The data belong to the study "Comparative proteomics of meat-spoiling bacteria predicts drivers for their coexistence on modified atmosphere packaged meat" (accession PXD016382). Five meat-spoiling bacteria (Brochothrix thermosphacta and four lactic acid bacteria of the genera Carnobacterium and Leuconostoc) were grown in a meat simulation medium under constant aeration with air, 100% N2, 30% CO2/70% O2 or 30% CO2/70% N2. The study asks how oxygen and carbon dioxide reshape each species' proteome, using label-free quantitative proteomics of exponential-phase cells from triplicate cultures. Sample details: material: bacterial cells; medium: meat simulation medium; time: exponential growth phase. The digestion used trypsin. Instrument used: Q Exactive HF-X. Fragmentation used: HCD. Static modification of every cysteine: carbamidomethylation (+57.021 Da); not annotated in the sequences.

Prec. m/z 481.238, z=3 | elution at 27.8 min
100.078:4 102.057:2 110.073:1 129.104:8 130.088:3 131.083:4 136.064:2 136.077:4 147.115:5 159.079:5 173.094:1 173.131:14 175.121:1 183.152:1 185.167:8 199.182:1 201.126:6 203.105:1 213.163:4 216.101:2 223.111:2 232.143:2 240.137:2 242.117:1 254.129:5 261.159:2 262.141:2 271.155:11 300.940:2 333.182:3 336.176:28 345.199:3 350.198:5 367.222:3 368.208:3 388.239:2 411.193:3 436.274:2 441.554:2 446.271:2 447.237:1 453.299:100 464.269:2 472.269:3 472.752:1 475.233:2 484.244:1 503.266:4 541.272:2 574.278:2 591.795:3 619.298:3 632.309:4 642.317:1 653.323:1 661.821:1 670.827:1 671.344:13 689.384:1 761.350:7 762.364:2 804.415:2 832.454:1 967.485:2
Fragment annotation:
147.115	y1+ +K
262.141	y2+ +D
333.182	y3+ +A
446.271	y4+ +I
689.384	y6+ +DK
345.199	y6++
804.415	y7+ +D
967.485	y8+ +Y
484.244	y8++
541.272	y9++ +N
591.795	y10++ +T
642.317	y11++ +T
670.827	y12++ +G
159.079	b2+ +TG
129.104	y1-H2O+
130.088	y1-NH3+
661.821	y12-H2O++
242.117	b3-H2O+
131.083	a2+
475.233	parent-H2O+++
136.077	imm. Y
Sequence: TGTTNYDDKIADK
Match confidence: 90%
Other candidates: none
Modifications: none | Elemental formula: C60H96N16O25 | Bond coverage: 11 of 12 | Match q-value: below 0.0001 | Order taken from the database: D8-K9